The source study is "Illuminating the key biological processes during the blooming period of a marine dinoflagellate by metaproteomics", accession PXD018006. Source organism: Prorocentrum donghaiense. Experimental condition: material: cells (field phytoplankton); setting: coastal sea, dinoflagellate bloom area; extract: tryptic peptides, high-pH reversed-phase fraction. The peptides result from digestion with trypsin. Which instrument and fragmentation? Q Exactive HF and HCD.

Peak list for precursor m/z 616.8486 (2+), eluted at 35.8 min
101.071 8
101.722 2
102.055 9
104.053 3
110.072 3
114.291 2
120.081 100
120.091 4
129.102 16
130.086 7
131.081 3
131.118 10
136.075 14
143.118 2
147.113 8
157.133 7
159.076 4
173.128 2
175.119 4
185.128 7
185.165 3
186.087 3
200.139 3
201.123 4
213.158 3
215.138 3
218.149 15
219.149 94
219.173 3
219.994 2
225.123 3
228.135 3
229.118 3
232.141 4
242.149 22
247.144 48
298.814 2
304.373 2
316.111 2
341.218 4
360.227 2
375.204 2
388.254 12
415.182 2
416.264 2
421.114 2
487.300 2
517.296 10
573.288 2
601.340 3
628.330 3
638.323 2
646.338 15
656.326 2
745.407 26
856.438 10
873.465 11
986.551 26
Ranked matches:
- FVLQVEEGIAK: secure, 99%
Calculated monoisotopic mass: 1231.6812 Da; Precursor mass error: +1.1 ppm; Order taken from the database: F1-V2, G8-I9
Ion assignments:
147.113  y1 +K
218.149  y2 +A
388.254  y4 +GI
517.296  y5 +E
646.338  y6 +E
745.407  y7 +V
873.465  y8 +Q
986.551  y9 +L
247.144  b2 +FV
360.227  b3 +L
129.102  y1-H2O
130.086  y1-NH3
200.139  y2-H2O
201.123  y2-NH3
628.330  y6-H2O
856.438  y8-NH3
219.149  a2
157.133  int(IA-CO)
185.128  int(IA)
185.165  int(VL-CO)
213.158  int(VL)
228.135  int(QV)
229.118  int(VE)
242.149  int(LQ)
316.111  int(EEG)
341.218  int(VLQ)
415.182  int(VEEG)
101.071  Q immonium
102.055  E immonium
120.081  F immonium